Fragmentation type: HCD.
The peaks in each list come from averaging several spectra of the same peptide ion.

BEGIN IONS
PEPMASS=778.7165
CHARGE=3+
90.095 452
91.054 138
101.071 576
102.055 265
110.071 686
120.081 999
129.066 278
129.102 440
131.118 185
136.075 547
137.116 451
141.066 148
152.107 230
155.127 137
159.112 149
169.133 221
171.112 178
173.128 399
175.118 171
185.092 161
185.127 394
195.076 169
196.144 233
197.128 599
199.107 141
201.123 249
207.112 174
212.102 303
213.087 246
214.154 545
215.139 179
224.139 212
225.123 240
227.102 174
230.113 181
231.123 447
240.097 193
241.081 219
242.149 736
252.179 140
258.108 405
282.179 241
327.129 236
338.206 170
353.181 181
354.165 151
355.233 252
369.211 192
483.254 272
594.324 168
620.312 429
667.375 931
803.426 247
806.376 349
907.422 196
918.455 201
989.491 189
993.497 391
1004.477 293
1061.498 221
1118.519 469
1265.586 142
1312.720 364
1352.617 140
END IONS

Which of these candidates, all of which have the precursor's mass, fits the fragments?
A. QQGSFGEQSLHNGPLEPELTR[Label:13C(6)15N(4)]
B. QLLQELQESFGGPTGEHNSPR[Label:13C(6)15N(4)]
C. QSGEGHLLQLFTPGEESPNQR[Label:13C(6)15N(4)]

Final answer: B, QLLQELQESFGGPTGEHNSPR[Label:13C(6)15N(4)].

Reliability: 0.99
Marked peaks: y1 at 185.13; y2 at 282.18; y3 at 369.21; y4 at 483.25; y5 at 620.31; y7 at 806.38; y8 at 907.42; y9 at 1004.48; y10 at 1061.50; y11 at 1118.52; y12 at 1265.59; y13 at 1352.62; b2 at 242.15; b3 at 355.23; b2-H2O at 224.14; b2-NH3 at 225.12; b3-NH3 at 338.21; b5-H2O at 594.32; a1 at 101.07; a2 at 214.15; int(PT-CO) at 171.11; int(SP) at 185.09; int(PT) at 199.11; int(GGP) at 212.10; int(QE-CO) at 230.11; int(QE-H2O) at 240.10; int(QE) at 258.11; Imm-E at 102.06; Imm-H at 110.07; Imm-F at 120.08